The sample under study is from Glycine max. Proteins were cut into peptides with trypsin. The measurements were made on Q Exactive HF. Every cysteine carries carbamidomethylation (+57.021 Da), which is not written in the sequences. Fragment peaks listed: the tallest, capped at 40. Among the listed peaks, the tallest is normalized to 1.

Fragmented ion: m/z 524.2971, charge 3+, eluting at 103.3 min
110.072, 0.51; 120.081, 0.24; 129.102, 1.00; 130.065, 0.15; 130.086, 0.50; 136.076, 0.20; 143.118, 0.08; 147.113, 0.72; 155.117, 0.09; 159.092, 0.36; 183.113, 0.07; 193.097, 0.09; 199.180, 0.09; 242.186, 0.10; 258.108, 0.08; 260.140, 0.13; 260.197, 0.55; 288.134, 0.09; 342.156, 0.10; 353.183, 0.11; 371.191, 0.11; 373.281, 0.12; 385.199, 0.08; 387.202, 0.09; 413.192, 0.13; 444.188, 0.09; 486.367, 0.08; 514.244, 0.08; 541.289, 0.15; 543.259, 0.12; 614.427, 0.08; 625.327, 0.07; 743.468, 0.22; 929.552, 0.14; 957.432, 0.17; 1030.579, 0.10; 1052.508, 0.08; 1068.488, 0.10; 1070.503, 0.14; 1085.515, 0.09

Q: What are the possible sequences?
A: KAGFHTWEQLILK (0.99)

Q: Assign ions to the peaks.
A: 147.113 y1 +K | 260.197 y2 +L | 373.281 y3 +I | 486.367 y4 +L | 614.427 y5 +Q | 743.468 y6 +E | 929.552 y7 +W | 1030.579 y8 +T | 541.289 b5 | 1085.515 b9 | 543.259 b9^2+ | 129.102 y1-H2O | 130.086 y1-NH3 | 242.186 y2-H2O | 183.113 b2-NH3 | 120.081 b3-H2O^2+ | 387.202 b4-NH3 | 1068.488 b9-NH3 | 258.108 internal-EQ | 260.140 internal-TW-CO | 288.134 internal-TW | 342.156 internal-GFH | 353.183 internal-EQL-H2O | 371.191 internal-EQL | 413.192 internal-AGFH | 444.188 internal-WEQ | 110.072 imm. H | 159.092 imm. W

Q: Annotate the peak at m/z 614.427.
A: At m/z 614.427 the ion is y5, which denotes the last 5 residues (QLILK), charge 1+.

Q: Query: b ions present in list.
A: b5 and b9.

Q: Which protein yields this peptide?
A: Stem 31 kDa glycoprotein (VSPB, P10743), residues 183 to 195; number of other genes with the same peptide: 2.

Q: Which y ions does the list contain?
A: y1, y2, y3, y4, y5, y6, y7 and y8.